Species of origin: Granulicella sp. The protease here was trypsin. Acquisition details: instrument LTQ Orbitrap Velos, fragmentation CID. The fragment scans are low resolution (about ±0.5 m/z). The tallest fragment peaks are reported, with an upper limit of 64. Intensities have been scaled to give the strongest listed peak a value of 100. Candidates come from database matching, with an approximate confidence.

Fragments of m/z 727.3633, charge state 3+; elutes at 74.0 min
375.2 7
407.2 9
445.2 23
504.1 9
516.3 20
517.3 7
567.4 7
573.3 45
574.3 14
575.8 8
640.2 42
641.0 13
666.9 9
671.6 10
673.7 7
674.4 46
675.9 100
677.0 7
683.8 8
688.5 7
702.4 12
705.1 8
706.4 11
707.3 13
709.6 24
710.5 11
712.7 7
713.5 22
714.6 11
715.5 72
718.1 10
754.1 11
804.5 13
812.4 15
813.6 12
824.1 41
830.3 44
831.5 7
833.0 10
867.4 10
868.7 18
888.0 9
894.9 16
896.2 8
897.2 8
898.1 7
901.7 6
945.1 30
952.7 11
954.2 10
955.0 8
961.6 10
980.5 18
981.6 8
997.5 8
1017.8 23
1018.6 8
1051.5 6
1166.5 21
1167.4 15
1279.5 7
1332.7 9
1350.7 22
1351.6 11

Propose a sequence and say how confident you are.
SGETEDTFIADLAVGTGAGQIK
Confidence in the match: almost certain

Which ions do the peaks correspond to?
mz,ion
445.2,y4
516.3,y5
573.3,y6
674.4,y7
901.7,y10
954.2,y19(2+)
1018.6,y20(2+)
375.2,b4
504.1,b5
867.4,b8
980.5,b9
1051.5,b10
1166.5,b11
1279.5,b12
640.2,b12(2+)
1350.7,b13
675.9,b13(2+)
754.1,b15(2+)
804.5,b16(2+)
833.0,b17(2+)
868.7,b18(2+)
897.2,b19(2+)
812.4,y9-18
997.5,y11-17
945.1,y19-18(2+)
666.9,b13-18(2+)
824.1,b17-18(2+)
888.0,b19-18(2+)
517.3,y5+i
574.3,y6+i
981.6,b9+i
1167.4,b11+i
1351.6,b13+i

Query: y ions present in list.
y4, y5, y6, y7, y10, y19 and y20.

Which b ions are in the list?
b4, b5, b8, b9, b10, b11, b12, b13, b15, b16, b17, b18 and b19.

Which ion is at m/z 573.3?
m/z 573.3: y6, the last 6 residues (GAGQIK), charge 1+.

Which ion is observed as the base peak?
The peak at m/z 675.9 comes from b13(2+), that is, the first 13 residues (SGETEDTFIADLA), charge 2+.